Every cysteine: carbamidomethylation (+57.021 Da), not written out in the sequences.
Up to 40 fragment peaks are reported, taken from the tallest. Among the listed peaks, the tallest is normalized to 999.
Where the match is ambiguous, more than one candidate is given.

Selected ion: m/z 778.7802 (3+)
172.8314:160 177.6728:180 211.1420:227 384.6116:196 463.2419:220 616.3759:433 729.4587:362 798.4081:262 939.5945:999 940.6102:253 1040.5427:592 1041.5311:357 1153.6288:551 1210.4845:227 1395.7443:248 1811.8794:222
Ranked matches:
1. (pyro)-QPEHPLILELLEPLLSIIQR (0.90)
Modified residues: cyclisation to pyroglutamate on the N-terminus
Molecular formula: C109H180N26O30
Mass error: -7.3 ppm
Cleavages seen: 6 of 19
Neutral mass: 2333.319 Da
Order not fixed by the main ion series: Q1-I7, L8-E9, L11-E12, P13-L14, S16-R20
Labelled peaks: {"211.1420": "internal PL", "616.3759": "y5", "729.4587": "y6", "798.4081": "b7", "939.5945": "y8", "1040.5427": "b9", "1153.6288": "b10", "1395.7443": "b12"}

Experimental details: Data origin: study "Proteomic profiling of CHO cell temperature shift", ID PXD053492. Sample organism: Cricetulus griseus. Sample conditions: strain: CHO-K1 (monoclonal antibody producing); material: cells; medium: SFM-II; treatment: temperature shift to 31 °C. The digesting enzyme was trypsin. Fragmentation was carried out by HCD, with Orbitrap Eclipse as the instrument.